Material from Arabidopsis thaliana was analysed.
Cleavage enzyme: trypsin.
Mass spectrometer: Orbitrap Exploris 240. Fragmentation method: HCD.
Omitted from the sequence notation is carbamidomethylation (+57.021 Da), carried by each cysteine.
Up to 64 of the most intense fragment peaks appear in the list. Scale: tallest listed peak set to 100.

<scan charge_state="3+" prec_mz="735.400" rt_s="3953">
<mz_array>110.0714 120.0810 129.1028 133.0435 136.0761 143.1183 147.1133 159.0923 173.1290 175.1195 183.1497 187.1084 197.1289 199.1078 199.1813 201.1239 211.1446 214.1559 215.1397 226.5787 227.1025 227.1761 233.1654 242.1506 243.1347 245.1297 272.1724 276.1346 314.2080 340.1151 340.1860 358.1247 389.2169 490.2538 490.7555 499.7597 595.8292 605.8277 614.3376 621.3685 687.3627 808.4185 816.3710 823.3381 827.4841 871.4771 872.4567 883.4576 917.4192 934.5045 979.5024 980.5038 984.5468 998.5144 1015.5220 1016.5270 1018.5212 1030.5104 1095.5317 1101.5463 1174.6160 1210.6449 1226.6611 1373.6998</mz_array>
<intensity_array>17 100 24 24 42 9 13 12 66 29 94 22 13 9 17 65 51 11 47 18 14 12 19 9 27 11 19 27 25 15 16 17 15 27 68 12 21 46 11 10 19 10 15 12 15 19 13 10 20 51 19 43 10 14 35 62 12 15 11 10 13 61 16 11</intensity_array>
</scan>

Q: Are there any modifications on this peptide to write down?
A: Negative.

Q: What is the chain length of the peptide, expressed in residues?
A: It contains 18 residues.

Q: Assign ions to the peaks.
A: imm(F) 120.0810; a2 173.1290; b2 201.1239; y10 1210.6449; y10²⁺ 605.8277; imm(Y) 136.0761; b17²⁺ 1015.5220; y1 175.1195; b3 314.2080; y7 871.4771; y2 272.1724; y11²⁺ 687.3627; int. PEI 340.1860; int. LFQ 389.2169; y14²⁺ 872.4567; y11 1373.6998; y8 984.5468; y13²⁺ 808.4185

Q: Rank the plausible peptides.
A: SLLFQIEYPEIEDNIKPR (prob. 0.99)